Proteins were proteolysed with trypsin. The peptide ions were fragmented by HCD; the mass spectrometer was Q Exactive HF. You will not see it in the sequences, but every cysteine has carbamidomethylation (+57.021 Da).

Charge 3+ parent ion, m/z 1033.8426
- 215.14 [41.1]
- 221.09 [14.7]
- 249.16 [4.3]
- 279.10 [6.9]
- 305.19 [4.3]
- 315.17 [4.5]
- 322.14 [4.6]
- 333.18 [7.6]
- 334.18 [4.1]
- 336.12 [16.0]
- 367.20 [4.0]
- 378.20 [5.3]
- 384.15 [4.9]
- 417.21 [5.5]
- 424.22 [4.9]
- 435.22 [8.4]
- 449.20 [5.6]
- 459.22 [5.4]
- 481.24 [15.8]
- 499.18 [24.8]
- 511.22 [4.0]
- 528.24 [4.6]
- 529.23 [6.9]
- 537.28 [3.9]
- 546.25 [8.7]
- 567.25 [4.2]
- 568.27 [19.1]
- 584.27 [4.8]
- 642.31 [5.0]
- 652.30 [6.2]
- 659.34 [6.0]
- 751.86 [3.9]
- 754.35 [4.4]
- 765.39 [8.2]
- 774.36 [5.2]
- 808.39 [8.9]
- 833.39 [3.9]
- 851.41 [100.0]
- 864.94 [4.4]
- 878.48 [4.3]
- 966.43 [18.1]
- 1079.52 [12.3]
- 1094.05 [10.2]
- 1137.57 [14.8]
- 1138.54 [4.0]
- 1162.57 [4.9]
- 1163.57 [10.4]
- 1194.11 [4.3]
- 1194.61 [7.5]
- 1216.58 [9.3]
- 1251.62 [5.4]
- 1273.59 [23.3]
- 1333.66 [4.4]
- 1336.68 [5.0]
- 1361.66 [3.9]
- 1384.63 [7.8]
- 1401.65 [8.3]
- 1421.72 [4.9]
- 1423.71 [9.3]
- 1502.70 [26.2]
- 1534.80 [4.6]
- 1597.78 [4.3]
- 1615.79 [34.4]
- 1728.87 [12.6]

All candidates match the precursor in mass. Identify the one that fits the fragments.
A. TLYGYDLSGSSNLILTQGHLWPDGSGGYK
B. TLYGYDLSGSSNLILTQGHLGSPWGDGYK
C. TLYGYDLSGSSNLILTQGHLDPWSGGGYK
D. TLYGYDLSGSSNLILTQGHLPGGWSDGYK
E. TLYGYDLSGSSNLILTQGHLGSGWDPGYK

Choice C (TLYGYDLSGSSNLILTQGHLDPWSGGGYK).

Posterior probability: 99%
Peak assignments: 367.20 y3 | 424.22 y4 | 481.24 y5 | 568.27 y6 | 754.35 y7 | 851.41 y8 | 966.43 y9 | 1079.52 y10 | 1216.58 y11 | 1273.59 y12 | 1401.65 y13 | 1502.70 y14 | 751.86 y14++ | 1615.79 y15 | 808.39 y15++ | 1728.87 y16 | 864.94 y16++ | 1094.05 y21++ | 1137.57 y22++ | 1194.11 y23++ | 1251.62 y24++ | 1361.66 y26++ | 215.14 b2 | 378.20 b3 | 435.22 b4 | 833.39 y8-H2O | 1384.63 y13-NH3 | 1597.78 y15-H2O | 417.21 b4-H2O | 221.09 YG internal | 279.10 YD internal | 315.17 SNL internal | 334.18 LYG internal | 336.12 GYD internal | 449.20 GYDL internal | 499.18 YGYD internal | 1194.61 y23++ isotope